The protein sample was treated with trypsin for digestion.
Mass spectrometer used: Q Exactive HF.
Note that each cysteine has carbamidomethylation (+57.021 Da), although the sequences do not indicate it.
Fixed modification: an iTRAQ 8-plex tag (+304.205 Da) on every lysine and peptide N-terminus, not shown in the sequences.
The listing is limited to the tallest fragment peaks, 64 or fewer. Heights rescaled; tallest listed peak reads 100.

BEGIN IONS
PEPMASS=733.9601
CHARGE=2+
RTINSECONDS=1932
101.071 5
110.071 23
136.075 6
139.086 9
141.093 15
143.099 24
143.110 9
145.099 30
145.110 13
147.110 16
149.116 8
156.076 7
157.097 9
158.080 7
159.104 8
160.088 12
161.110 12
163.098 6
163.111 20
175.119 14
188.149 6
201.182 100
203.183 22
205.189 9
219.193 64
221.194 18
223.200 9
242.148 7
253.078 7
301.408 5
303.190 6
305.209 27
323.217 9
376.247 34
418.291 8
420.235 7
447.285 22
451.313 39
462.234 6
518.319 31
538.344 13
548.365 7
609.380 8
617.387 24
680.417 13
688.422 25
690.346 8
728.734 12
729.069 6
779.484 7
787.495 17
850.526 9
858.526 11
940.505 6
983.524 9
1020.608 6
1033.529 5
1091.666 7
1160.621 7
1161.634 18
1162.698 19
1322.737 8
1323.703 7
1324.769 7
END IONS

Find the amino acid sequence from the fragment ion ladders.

The 2+ precursor at m/z 733.9601 corresponds to a neutral mass of 1465.906 Da.

Reading from the C-terminal end, the y series starts at water plus a proton (19.018):
y1 451.313: +432.295 = K(+304.21)
y2 538.344: +87.031 = S
y3 609.380: +71.036 = A
y4 680.417: +71.037 = A
y5 779.484: +99.067 = V
y6 850.526: +71.042 = A
y ion 1091.666: +241.140 = a gap that fits L/I + Q (order open)
Delta mass, final y ion to intact peptide (MH+): 375.25 = A with the terminal +304.21

Stepping through the b ions from the N-terminus, beginning from a proton (1.007):
b1 376.247: +375.240 = A with the terminal +304.21
b2 447.285: +71.038 = A
b3 518.319: +71.034 = A
b4 617.387: +99.068 = V
b5 688.422: +71.035 = A
b6 787.495: +99.073 = V
b7 858.526: +71.031 = A
Last b -> MH+ - H2O (whole peptide): 590.38 = an unassigned stretch

The spectrum matches AAAVAVAASK, whose calculated mass is 1465.908 Da.

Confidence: confident, 99%
Assignments: 242.148 [int AAV]; 305.209 [tag ion]; 376.247 [b1]; 447.285 [b2]; 451.313 [y1]; 518.319 [b3]; 538.344 [y2]; 609.380 [y3]; 617.387 [b4]; 680.417 [y4]; 688.422 [b5]; 779.484 [y5]; 787.495 [b6]; 850.526 [y6]; 858.526 [b7]; 1091.666 [y9]